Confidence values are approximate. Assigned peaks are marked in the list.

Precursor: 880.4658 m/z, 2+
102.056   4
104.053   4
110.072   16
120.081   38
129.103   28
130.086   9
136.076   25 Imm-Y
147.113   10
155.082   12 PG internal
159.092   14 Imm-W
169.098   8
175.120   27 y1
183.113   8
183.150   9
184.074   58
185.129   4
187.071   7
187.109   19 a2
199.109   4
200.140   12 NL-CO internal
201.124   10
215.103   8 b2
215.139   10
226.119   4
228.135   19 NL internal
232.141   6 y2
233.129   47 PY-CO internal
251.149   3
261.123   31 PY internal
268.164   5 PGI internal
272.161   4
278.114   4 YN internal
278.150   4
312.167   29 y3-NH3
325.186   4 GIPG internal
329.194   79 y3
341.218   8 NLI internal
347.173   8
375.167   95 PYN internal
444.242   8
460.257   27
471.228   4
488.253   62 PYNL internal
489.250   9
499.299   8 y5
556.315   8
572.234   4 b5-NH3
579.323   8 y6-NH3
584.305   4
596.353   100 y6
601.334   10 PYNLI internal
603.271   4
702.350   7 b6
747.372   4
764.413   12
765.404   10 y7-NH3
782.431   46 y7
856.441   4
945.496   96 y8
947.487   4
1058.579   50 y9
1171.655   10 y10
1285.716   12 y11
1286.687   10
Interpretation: DVPYNLIYWPGIPGR [very strong]
PTMs: none; Elemental formula: C85H122N20O21; Calculated mass: 1758.9093 Da; Precursor mass error: +4.4 ppm; Backbone bonds with an ion: 11 of 14; Source protein: Glutathione S-transferase (NCU04676, Q1K6E9); Taxon: Neurospora crassa; Order not fixed by the main ion series: D1-V2, P3-Y4, G11-I12

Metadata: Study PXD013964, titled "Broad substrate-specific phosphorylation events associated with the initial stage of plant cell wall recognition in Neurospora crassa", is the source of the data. The sample was sourced from Neurospora crassa. Recorded for this sample: strain: FGSC 2489; genotype: wild type; medium: Vogel's salts, pre-grown on 2% sucrose; treatment: D-xylose; dose: 2 mM; time: 2 minute. Enzymatic digestion was performed using trypsin. Instrument for these spectra: Q Exactive.